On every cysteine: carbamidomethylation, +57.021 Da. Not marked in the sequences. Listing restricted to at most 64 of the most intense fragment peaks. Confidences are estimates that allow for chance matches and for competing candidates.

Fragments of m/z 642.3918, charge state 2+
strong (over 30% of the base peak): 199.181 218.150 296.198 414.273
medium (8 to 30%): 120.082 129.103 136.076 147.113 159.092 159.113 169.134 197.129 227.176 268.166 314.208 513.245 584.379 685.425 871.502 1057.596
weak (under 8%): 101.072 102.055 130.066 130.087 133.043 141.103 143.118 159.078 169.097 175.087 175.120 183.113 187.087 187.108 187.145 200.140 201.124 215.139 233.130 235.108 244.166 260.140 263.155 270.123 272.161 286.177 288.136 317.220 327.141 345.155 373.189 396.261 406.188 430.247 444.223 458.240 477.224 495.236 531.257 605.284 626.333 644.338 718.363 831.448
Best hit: IISVWTGIPVAK
Estimated probability: 0.99
Other possibilities: n/a
Modifications: none
Chemical formula: C62H102N14O15
Theoretical neutral mass: 1282.7649 Da
Share of listed intensity explained: 79%
Bonds covered: 9 of 11
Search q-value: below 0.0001
Neutral mass: 1282.769 Da
Residues whose order the peaks leave open: G7-I8
Identified fragments: 414.273 y4 | 199.181 a2 | 218.150 y2 | 296.198 b3-H2O | 227.176 b2 | 159.092 imm. W | 268.166 int. GIP | 685.425 y7 | 871.502 y8 | 197.129 int. PV | 169.134 int. PV-CO | 159.113 int. SV-CO | 129.103 y1-H2O | 314.208 b3 | 584.379 y6 | 147.113 y1 | 200.140 y2-H2O | 201.124 y2-NH3 | 288.136 int. WT | 130.087 y1-NH3 | 345.155 int. WTG | 317.220 y3 | 187.108 int. SV | 373.189 int. SVW | 396.261 y4-H2O | 272.161 int. TGI | 458.240 int. WTGI | 260.140 int. WT-CO | 169.097 int. SV-H2O | 270.123 int. WT-H2O | 444.223 int. VWTG
Another precursor seems to contribute: TGECSPYANIILQAACR/3 at m/z 641.98, with 159.078 b2 | 175.120 y1 | 406.188 y3 | 477.224 y4 | 605.284 y5 | 831.448 y7

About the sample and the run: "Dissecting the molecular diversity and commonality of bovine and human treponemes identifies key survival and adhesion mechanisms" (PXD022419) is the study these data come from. Sample details: material: cell pellet. The digestion used trypsin. Source instrument: Q Exactive.